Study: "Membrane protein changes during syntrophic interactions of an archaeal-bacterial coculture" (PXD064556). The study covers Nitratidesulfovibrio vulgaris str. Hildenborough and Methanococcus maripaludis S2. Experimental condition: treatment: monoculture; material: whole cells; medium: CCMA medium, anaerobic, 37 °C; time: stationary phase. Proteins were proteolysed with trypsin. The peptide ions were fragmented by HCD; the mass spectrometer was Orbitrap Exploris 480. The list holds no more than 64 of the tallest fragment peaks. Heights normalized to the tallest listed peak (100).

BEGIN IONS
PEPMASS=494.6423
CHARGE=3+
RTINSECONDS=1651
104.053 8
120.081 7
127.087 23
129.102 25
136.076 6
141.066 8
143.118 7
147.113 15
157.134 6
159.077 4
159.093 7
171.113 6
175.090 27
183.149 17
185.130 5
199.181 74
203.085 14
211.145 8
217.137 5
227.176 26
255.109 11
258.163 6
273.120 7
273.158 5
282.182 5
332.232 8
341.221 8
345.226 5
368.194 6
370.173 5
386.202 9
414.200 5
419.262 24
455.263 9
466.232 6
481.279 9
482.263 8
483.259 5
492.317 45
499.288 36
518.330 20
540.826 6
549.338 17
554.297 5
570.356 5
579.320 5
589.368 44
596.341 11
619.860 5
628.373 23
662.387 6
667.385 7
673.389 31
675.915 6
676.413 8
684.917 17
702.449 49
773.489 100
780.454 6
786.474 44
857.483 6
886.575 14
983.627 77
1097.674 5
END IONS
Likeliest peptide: ILGTNPIAIAVSGKK
Match probability: 99%
PTMs: none
Formula: C67H120N18O19
Calculated mass: 1480.8977 Da
Matched intensity: 76%
Cleavages seen: 12 of 14
From protein: L-sulfolactate dehydrogenase/(S)-hydroxyglutaric acid dehydrogenase (comC, Q6LY58)
Location: 155-169
Organism: Methanococcus maripaludis
Stretches of unproven order: G3-T4, G13-K14
Ion assignments:
773.489 → y8
983.627 → y10
199.181 → a2
702.449 → y7
492.317 → y10++
589.368 → y6
499.288 → b5
227.176 → b2
129.102 → y1-H2O
419.262 → y4
628.373 → y13++
518.330 → y5
183.149 → internal-PI-CO
549.338 → y11++
684.917 → y14++
147.113 → y1
886.575 → y9
255.109 → internal-GTN-H2O
596.341 → b6
386.202 → internal-LGTN
481.279 → b5-H2O
211.145 → internal-PI
482.263 → b5-NH3
141.066 → internal-GT-H2O
676.413 → y14-H2O++ 13C
332.232 → y3
273.120 → internal-GTN
143.118 → internal-LG-CO
157.134 → internal-IA-CO
675.915 → y14-H2O++
540.826 → y11-NH3++
171.113 → internal-LG
282.182 → internal-PIA
185.130 → internal-IA
273.158 → internal-SGK
370.173 → internal-GTNP
579.320 → b6-NH3
1097.674 → y11
619.860 → y13-NH3++
159.077 → internal-GT